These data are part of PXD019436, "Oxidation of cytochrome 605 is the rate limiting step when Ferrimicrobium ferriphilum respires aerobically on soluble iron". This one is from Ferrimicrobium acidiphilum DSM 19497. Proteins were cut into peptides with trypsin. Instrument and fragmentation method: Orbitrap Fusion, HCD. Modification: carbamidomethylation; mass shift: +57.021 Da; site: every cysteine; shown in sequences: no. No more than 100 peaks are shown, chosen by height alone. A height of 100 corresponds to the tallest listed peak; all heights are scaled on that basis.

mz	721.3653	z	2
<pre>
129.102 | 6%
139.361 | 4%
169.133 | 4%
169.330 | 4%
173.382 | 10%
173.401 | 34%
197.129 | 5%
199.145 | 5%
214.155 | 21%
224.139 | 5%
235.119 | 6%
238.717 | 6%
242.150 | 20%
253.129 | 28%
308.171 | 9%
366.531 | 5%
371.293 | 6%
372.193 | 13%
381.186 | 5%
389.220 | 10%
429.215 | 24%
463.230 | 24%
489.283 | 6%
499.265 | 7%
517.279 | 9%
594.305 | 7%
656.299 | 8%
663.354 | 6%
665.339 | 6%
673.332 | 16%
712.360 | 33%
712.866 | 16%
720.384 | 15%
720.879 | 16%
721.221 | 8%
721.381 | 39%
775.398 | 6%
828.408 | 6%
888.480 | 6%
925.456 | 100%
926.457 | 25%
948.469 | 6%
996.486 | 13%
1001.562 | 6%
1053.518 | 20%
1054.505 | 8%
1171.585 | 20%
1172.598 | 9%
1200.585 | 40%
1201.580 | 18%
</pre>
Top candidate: QLFGAPYANVQPH
Assignment confidence: near certain, 99%
Alternative assignments: none close
Molecular formula: C67H96N18O18 | Monoisotopic mass: 1440.7150 Da | Precursor error: +0.7 ppm | Share of listed intensity explained: 70% | Cleavages seen: 9 of 12 | Neutral mass: 1440.716 Da | Cleavage: one end was not made by the enzyme | Order taken from the database: Q1-L2, N9-V10, P12-H13
Marked peaks:
mz,ion
214.155,a2
224.139,b2-H2O
235.119,y2-H2O
242.150,b2
253.129,y2
372.193,b3-NH3
381.186,y3
389.220,b3
429.215,b4-NH3
463.230,y8²⁺
489.283,a5
499.265,b5-H2O
517.279,b5
594.305,y5
665.339,y6
673.332,int(PYANVQ)
712.360,precursor-H2O²⁺
712.866,precursor-H2O²⁺ M+1
828.408,y7
925.456,y8
926.457,y8 M+1
996.486,y9
1053.518,y10
1171.585,b11-H2O
1172.598,b11-H2O M+1
1200.585,y11
1201.580,y11 M+1